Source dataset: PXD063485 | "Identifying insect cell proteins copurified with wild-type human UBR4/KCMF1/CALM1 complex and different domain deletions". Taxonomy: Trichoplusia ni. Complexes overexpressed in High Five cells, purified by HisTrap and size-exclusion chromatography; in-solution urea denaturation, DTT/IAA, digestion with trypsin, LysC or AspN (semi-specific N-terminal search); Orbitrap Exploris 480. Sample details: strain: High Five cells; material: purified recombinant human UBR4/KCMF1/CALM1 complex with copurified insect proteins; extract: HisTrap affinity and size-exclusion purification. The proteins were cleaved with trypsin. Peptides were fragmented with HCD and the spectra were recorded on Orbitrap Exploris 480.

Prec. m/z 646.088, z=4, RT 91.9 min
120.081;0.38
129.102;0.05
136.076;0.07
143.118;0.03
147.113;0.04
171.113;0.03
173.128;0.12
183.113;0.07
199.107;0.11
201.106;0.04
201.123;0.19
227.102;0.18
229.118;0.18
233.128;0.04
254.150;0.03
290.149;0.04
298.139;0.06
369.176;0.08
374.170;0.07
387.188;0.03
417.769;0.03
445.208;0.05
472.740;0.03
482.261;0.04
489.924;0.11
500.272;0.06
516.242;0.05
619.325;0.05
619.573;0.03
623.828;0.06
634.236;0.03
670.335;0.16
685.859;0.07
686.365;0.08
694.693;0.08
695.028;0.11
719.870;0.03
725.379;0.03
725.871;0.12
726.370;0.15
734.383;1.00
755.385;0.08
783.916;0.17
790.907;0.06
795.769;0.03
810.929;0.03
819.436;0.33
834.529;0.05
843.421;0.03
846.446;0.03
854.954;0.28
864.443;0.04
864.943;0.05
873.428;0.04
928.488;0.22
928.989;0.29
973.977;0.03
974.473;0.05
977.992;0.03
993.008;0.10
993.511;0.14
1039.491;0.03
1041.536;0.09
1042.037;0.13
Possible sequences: {"LDLSAPEFAAVPYEEDRVRIYK": "99%"}
Mods: none | Theoretical neutral mass: 2580.3224 Da | Protein match: Pre-mRNA-processing factor 40 homolog A isoform X1 (LOC113497376, A0A7E5VX70) | Position in protein: 643-664 | Protein's organism: Trichoplusia ni | Order not fixed by the main ion series: L1-D2, L3-A5, Y13-D16, R17-Y21
Labelled peaks: 147.113 (y1); 834.529 (y6); 417.769 (y6++); 685.859 (y10++); 734.383 (y11++); 489.924 (y11+++); 783.916 (y12++); 819.436 (y13++); 854.954 (y14++); 928.488 (y15++); 619.325 (y15+++); 993.008 (y16++); 1041.536 (y17++); 694.693 (y17+++); 229.118 (b2); 500.272 (b5); 726.370 (b7); 873.428 (b8); 129.102 (y1-H2O); 725.379 (y11-H2O++); 725.871 (y11-NH3++); 810.929 (y13-NH3++); 846.446 (y14-NH3++); 482.261 (b5-H2O); 201.123 (a2); 143.118 (AV-CO internal); 171.113 (AV internal); 199.107 (PE-CO internal); 227.102 (PE internal); 290.149 (FAA internal); 298.139 (APE internal); 374.170 (PEF internal); 387.188 (DLSA internal); 445.208 (APEF internal); 516.242 (PEFAA internal); 634.236 (PYEED internal); 120.081 (F immonium); 136.076 (Y immonium); 686.365 (y10++ isotope); 695.028 (y17+++ isotope); 928.989 (y15++ isotope); 993.511 (y16++ isotope); 1042.037 (y17++ isotope)